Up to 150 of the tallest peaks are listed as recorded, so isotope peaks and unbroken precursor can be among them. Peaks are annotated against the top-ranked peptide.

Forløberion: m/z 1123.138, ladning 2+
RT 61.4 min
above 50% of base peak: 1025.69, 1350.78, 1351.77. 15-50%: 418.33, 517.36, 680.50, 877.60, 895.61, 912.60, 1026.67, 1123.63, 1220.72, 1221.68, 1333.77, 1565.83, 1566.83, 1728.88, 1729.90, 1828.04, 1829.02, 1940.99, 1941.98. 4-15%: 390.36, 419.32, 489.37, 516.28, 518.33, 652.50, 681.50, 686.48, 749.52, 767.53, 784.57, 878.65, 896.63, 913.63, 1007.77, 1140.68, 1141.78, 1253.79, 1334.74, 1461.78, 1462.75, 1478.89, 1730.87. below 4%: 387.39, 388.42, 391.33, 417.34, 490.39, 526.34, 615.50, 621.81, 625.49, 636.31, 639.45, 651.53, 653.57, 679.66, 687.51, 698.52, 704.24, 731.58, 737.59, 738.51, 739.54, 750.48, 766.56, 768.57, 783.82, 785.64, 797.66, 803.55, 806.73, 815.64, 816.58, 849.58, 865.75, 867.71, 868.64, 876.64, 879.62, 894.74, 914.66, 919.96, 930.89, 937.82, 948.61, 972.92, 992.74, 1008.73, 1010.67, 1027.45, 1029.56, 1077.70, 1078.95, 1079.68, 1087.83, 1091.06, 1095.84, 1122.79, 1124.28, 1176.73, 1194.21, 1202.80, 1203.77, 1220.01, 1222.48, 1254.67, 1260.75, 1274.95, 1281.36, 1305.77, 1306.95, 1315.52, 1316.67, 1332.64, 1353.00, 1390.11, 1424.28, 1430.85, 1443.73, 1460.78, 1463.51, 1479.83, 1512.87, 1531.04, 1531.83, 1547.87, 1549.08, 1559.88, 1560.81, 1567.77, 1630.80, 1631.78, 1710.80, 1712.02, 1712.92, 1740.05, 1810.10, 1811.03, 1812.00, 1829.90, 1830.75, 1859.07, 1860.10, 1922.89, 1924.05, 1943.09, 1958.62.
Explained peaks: 387.39 = y3, 516.28 = y4, 686.48 = y6, 912.60 = y8, 1025.69 = y9, 1140.68 = y10, 1253.79 = y11, 1350.78 = y12, 1478.89 = y13, 1565.83 = y14, 1728.88 = y15, 1828.04 = y16, 418.33 = b1, 517.36 = b2, 680.50 = b3, 767.53 = b4, 895.61 = b5, 1220.72 = b8, 1333.77 = b9, 1559.88 = b11, 1859.07 = b14, 1007.77 = y9-H2O, 1460.78 = y13-H2O, 1461.78 = y13-NH3, 749.52 = b4-H2O, 877.60 = b5-H2O, 1940.99 = b15-NH3, 390.36 = a1, 489.37 = a2, 652.50 = a3, 388.42 = y3+i, 419.32 = b1+i, 518.33 = b2+i, 681.50 = b3+i, 687.51 = y6+i, 750.48 = b4-H2O+i, 768.57 = b4+i, 896.63 = b5+i, 913.63 = y8+i, 1008.73 = y9-H2O+i, 1026.67 = y9+i, 1141.78 = y10+i, 1221.68 = b8+i, 1254.67 = y11+i, 1334.74 = b9+i, 1351.77 = y12+i, 1462.75 = y13-NH3+i, 1479.83 = y13+i, 1560.81 = b11+i, 1566.83 = y14+i, 1729.90 = y15+i, 1829.02 = y16+i, 1860.10 = b14+i, 1941.98 = b15-NH3+i
Suggested sequence: (+304.21)-LVYSQPLDLPEAVEVIR, 99%
Modified residues: an iTRAQ 8-plex tag on the N-terminus
Chemical formula: C96[13C]7H169N24[15N]O30
Intensity explained: 87%
Bonds covered: 12 of 16
Source protein: Dmx-like 2 (Dmxl2, F1M3W5)
Location: 978-994
Measured neutral mass: 2244.261 Da
Order taken from the database: P10-E11, A12-V13, V15-R17

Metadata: Source species: Rattus rattus. The sample: material: INS-1E insulinoma cells; strain: INS-1E. Proteins were subjected to digestion with trypsin. Acquisition: CID on LTQ Orbitrap Velos. Fragment tolerance: 0.5 m/z.